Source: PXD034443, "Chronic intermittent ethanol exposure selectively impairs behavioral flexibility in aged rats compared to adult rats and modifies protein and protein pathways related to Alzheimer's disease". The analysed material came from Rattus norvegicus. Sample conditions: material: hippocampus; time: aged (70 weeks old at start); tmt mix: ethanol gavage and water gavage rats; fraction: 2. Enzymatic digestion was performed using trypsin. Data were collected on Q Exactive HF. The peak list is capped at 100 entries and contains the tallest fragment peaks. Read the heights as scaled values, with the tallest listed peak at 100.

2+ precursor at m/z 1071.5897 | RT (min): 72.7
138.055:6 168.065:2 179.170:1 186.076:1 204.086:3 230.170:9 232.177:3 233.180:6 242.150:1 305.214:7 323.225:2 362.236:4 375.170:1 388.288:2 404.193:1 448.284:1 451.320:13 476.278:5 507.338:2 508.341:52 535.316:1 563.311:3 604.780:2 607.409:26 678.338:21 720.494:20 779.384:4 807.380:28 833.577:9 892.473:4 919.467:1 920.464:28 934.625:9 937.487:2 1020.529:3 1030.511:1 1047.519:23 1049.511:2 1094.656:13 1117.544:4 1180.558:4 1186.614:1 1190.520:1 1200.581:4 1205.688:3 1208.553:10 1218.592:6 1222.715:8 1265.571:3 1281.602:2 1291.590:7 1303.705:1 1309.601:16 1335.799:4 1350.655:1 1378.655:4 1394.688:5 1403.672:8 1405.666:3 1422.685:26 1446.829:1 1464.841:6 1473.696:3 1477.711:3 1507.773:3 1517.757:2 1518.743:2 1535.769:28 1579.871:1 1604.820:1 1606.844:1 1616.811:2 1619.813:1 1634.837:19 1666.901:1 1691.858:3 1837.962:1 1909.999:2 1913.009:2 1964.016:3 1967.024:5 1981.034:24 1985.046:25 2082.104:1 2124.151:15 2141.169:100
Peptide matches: {"(tmtpro)-GNSDELQC(cam)TLLVGK(tmtpro)": "99%"}
PTMs: a TMTpro tag on the N-terminus, carbamidomethylation on C8 and a TMTpro tag on K14 | Monoisotopic mass: 2141.1647 Da | Explained intensity: 58% | Species: Rattus norvegicus | Neutral mass: 2141.165 Da
Fragment matches: 451.320 -> y(1), 508.341 -> y(2), 607.409 -> y(3), 720.494 -> y(4), 833.577 -> y(5), 934.625 -> y(6), 1094.656 -> y(7), 1222.715 -> y(8), 1335.799 -> y(9), 1464.841 -> y(10), 1579.871 -> y(11), 1666.901 -> y(12), 362.236 -> b(1), 476.278 -> b(2), 563.311 -> b(3), 678.338 -> b(4), 807.380 -> b(5), 920.464 -> b(6), 1208.553 -> b(8), 1309.601 -> b(9), 1422.685 -> b(10), 1535.769 -> b(11), 1634.837 -> b(12), 1691.858 -> b(13), 1205.688 -> y(8)-NH3, 1446.829 -> y(10)-H2O, 1030.511 -> b(7)-H2O, 1291.590 -> b(9)-H2O, 1405.666 -> b(10)-NH3, 1517.757 -> b(11)-H2O, 1518.743 -> b(11)-NH3, 448.284 -> a(2), 535.316 -> a(3), 779.384 -> a(5), 892.473 -> a(6), 1180.558 -> a(8), 1281.602 -> a(9), 1394.688 -> a(10), 1507.773 -> a(11), 1606.844 -> a(12), 242.150 -> internal LQ, 375.170 -> internal C(cam)TL, 305.214 -> cleaved tag